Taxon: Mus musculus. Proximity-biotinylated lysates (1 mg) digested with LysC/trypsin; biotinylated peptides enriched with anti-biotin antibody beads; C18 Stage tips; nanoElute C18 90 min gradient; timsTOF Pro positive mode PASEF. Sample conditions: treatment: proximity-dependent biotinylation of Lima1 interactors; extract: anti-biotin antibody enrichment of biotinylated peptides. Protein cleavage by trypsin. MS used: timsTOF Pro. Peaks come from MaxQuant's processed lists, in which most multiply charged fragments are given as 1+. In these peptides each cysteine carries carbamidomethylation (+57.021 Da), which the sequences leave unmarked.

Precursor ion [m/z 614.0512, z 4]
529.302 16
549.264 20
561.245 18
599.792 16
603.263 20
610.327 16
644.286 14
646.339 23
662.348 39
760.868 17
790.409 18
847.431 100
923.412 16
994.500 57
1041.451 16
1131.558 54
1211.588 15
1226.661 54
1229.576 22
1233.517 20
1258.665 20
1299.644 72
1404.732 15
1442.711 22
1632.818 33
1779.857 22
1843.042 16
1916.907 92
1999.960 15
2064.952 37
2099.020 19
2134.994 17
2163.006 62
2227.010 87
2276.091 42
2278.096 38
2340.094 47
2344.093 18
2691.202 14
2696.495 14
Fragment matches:
mz,ion
549.264,y4
662.348,y5 +L
790.409,y6 +Q
847.431,y7 +G
994.500,y8 +F
1131.558,y9 +H
1299.644,y11 +PA
1632.818,y14 +LGY
1779.857,y15 +M(+15.99)
1916.907,y16 +H
2227.010,y18 +YM(+15.99)
2340.094,y19 +L
2163.006,y18-CH4SO
2276.091,y19-CH4SO
561.245,internal LYM(+15.99)H
Best match: LLYM(+15.99)HM(+15.99)LGYPAHFGQLECLK (confidence 0.99)
Modifications: oxidation on M4 and oxidation on M6; Monoisotopic mass: 2452.1742 Da; Intensity explained: 60%; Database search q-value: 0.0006; Protein's organism: Mus musculus; Neutral mass: 2452.176 Da; Order not fixed by the main ion series: Y3-M4, L7-Y9, P10-A11, E17-K20